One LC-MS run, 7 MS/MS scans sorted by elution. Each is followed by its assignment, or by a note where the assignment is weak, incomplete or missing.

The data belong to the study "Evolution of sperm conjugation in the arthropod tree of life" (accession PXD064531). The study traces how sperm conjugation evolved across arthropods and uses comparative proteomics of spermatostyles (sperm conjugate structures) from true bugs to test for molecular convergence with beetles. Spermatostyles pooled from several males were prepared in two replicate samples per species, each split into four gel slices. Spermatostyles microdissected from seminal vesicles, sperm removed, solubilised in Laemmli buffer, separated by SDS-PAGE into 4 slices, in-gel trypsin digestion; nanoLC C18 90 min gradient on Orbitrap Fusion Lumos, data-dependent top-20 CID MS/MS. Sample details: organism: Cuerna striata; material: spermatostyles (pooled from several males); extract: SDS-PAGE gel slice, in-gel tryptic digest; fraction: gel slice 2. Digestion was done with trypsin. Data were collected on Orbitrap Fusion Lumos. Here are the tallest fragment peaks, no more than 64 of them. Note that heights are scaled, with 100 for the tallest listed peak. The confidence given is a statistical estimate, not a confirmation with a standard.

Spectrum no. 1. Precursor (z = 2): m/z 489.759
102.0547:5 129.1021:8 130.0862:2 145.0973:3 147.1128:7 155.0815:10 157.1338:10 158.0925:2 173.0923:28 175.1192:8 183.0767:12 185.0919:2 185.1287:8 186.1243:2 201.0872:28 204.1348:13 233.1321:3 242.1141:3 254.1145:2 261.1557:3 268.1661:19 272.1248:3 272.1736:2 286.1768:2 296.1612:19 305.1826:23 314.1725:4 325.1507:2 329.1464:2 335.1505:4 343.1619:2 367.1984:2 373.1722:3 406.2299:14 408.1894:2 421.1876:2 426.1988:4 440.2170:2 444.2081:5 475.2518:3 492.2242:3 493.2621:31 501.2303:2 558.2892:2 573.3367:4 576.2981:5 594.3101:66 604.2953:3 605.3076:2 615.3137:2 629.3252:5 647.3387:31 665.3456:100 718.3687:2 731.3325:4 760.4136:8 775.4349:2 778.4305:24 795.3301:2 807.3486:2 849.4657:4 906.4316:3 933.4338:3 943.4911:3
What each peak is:
147.1128 y1 +K
204.1348 y2 +G
305.1826 y3 +T
406.2299 y4 +T
493.2621 y5 +S
594.3101 y6 +T
665.3456 y7 +A
778.4305 y8 +I
849.4657 y9 +A
201.0872 b2 +EA
314.1725 b3 +I
129.1021 y1-H2O
130.0862 y1-NH3
186.1243 y2-H2O
475.2518 y5-H2O
576.2981 y6-H2O
647.3387 y7-H2O
760.4136 y8-H2O
183.0767 b2-H2O
296.1612 b3-H2O
367.1984 b4-H2O
102.0547 a1
173.0923 a2
286.1768 a3
157.1338 internal AI-CO
185.1287 internal AI
Shortlist:
- EAIATSTTGK (confidence 0.75)
Neutral mass: 977.503 Da

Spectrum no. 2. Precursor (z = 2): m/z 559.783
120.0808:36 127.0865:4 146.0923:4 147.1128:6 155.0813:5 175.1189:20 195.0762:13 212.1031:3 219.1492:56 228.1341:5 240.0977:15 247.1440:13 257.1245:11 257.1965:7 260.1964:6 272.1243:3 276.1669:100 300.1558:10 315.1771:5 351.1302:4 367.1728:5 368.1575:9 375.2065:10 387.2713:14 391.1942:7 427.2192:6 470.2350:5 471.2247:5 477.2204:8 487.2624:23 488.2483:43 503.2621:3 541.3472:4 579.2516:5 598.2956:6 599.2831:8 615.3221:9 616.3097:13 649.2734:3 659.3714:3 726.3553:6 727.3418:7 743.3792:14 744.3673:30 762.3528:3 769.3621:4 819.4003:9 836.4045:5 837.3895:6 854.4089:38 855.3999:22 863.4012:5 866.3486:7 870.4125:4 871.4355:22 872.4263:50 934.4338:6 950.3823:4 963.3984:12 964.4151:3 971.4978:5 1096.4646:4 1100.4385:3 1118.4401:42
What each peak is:
175.1189 y1 +R
276.1669 y2 +T
391.1942 y3 +N[Deamidated]
488.2483 y4 +P
616.3097 y5 +Q
744.3673 y6 +Q
872.4263 y7 +Q
971.4978 y8 +V
247.1440 b2 +FV
375.2065 b3 +Q
503.2621 b4 +Q
470.2350 y4-H2O
471.2247 y4-NH3
598.2956 y5-H2O
599.2831 y5-NH3
726.3553 y6-H2O
727.3418 y6-NH3
854.4089 y7-H2O
855.3999 y7-NH3
219.1492 a2
228.1341 internal VQ
257.1245 internal QQ
120.0808 imm. F
Shortlist:
- FVQQQPN[Deamidated]TR (confidence 0.99)
Elemental formula: C48H75N15O16 | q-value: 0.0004 | Neutral mass: 1117.551 Da | Stretches of unproven order: none

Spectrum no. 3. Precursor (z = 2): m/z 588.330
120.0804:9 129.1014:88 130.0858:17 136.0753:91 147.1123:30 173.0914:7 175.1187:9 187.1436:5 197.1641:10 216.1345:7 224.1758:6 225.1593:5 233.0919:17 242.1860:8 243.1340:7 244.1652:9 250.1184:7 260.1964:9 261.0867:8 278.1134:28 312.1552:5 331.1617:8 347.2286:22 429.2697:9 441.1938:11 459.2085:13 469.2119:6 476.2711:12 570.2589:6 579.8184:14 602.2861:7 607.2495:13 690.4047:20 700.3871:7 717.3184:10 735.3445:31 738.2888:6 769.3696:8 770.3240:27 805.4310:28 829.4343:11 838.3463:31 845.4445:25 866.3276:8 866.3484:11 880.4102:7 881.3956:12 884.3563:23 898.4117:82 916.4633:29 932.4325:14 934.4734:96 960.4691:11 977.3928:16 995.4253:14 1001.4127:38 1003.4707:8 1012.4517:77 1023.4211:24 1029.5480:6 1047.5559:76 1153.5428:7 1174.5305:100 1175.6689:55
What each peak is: none
Shortlist: unassigned
Neutral mass: 1174.645 Da

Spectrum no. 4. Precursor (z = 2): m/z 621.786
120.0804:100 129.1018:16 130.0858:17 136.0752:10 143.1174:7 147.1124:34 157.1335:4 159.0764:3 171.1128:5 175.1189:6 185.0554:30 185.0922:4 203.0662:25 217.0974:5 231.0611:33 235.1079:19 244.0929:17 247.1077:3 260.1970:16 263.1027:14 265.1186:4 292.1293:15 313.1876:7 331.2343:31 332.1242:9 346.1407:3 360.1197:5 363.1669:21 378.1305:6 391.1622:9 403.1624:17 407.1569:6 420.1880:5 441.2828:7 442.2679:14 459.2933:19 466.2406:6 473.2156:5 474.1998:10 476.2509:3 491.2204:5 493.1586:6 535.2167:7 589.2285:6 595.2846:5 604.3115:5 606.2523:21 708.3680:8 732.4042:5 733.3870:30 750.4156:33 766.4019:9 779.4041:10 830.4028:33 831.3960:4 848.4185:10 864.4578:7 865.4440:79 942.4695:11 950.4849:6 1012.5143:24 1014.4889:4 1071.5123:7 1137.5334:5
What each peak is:
147.1124 y1 +K
260.1970 y2 +I
331.2343 y3 +A
459.2933 y4 +Q
750.4156 y6 +QY
865.4440 y7 +N[Deamidated]
1012.5143 y8 +F
231.0611 b2 +DD
378.1305 b3 +F
493.1586 b4 +N[Deamidated]
129.1018 y1-H2O
130.0858 y1-NH3
441.2828 y4-H2O
442.2679 y4-NH3
733.3870 y6-NH3
848.4185 y7-NH3
360.1197 b3-H2O
203.0662 a2
235.1079 internal DF-CO
244.0929 internal N[Deamidated]Q
263.1027 internal DF
292.1293 internal QY
313.1876 internal QAI
363.1669 internal YQA
391.1622 internal FN[Deamidated]Q
407.1569 internal N[Deamidated]QY
420.1880 internal QYQ
476.2509 internal YQAI
535.2167 internal N[Deamidated]QYQ
120.0804 imm. F
136.0752 imm. Y
Shortlist:
- DDFN[Deamidated]QYQAIK (confidence 0.99)
Elemental formula: C55H79N13O20 | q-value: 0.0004 | Neutral mass: 1241.557 Da | Stretches of unproven order: Q5-Y6

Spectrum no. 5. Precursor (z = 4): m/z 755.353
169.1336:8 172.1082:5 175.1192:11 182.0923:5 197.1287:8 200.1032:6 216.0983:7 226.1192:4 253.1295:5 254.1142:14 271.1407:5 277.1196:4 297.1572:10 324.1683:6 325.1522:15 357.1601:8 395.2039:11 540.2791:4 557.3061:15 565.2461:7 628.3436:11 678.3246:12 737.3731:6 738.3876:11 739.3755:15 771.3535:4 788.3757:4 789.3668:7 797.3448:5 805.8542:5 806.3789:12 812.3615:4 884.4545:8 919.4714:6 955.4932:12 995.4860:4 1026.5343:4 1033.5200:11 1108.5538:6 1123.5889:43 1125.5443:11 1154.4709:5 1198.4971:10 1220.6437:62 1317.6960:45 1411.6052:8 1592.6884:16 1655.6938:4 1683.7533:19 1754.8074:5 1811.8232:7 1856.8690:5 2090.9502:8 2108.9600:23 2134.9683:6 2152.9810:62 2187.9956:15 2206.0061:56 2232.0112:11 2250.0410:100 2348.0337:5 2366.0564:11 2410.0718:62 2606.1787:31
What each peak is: none
Shortlist: unassigned
Neutral mass: 3017.383 Da

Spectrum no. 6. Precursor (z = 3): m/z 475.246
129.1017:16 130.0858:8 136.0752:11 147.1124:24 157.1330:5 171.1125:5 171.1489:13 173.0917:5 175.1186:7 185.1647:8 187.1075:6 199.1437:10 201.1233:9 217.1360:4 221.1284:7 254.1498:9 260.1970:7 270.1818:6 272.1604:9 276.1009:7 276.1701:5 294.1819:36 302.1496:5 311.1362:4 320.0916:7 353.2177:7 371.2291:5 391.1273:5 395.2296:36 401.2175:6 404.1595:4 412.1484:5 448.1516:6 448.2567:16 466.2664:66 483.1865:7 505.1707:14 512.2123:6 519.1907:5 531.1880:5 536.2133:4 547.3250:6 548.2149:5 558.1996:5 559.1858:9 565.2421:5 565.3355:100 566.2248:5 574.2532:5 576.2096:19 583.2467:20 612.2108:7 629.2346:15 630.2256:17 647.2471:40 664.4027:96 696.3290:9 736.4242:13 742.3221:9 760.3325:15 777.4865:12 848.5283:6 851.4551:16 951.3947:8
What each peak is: none
Shortlist: unidentified
Neutral mass: 1422.716 Da

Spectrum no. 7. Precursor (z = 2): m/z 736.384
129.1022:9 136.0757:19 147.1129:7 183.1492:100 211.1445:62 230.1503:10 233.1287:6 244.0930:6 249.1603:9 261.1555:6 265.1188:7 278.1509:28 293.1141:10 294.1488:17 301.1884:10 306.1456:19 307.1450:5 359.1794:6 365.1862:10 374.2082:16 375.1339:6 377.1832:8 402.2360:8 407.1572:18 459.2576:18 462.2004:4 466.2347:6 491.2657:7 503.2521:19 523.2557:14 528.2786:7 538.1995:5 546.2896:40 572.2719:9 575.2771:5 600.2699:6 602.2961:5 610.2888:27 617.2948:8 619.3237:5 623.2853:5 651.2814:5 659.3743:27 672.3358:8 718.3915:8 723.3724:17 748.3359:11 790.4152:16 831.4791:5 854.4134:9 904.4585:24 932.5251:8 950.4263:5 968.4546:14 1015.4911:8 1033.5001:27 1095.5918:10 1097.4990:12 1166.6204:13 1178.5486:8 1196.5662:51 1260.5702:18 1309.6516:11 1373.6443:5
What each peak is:
147.1129 y1 +K
307.1450 y2 +C[Carbamidomethyl]
491.2657 y4 +AL
619.3237 y5 +Q
718.3915 y6 +V
831.4791 y7 +I
932.5251 y8 +T
1095.5918 y9 +Y
1166.6204 y10 +A
306.1456 b2 +[Carbamidomethyl]-TF
377.1832 b3 +A
129.1022 y1-H2O
602.2961 y5-NH3
623.2853 b5-H2O
278.1509 a2
136.0757 imm. Y
Shortlist:
- [Carbamidomethyl]-TFAYTIVQALC[Carbamidomethyl]K (confidence 0.45)
Neutral mass: 1470.753 Da